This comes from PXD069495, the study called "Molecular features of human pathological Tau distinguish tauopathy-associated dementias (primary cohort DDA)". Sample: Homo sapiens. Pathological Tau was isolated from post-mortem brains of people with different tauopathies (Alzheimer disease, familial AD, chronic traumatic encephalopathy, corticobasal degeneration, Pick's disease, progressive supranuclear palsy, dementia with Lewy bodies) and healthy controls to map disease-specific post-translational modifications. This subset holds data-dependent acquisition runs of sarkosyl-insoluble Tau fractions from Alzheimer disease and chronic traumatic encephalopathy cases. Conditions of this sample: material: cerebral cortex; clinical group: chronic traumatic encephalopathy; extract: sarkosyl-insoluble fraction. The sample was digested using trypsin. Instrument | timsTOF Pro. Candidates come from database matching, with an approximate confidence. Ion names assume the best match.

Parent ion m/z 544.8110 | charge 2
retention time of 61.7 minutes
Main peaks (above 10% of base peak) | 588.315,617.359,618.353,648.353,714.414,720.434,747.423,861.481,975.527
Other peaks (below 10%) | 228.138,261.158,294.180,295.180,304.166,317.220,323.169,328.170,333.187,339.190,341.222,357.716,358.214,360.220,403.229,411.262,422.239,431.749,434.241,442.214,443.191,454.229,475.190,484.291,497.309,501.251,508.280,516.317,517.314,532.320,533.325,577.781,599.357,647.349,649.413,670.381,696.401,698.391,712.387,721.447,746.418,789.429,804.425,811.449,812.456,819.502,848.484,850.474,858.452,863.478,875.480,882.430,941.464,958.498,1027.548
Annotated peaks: 304.166 (y2 +ER), 403.229 (y3 +V), 516.317 (y4 +I), 617.359 (y5 +T), 714.414 (y6 +P), 357.716 (y6++), 861.481 (y7 +F), 975.527 (y8 +N), 228.138 (b2 +LN), 599.357 (y5-H2O), 696.401 (y6-H2O), 422.239 (y7-H2O++), 958.498 (y8-NH3), 411.262 (internal PTIV)
Match: LNFPTIVER (0.99)
PTMs: none | Molecular formula: C50H81N13O14 | Monoisotopic mass: 1087.6026 Da | Mass error: +4.5 ppm | Cleavages seen: 7 of 8 | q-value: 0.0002 | Protein: ATPase GET3 (GET3, O43681) | Peptide ends: one end was not made by the enzyme | Residues the ladder does not order: E8-R9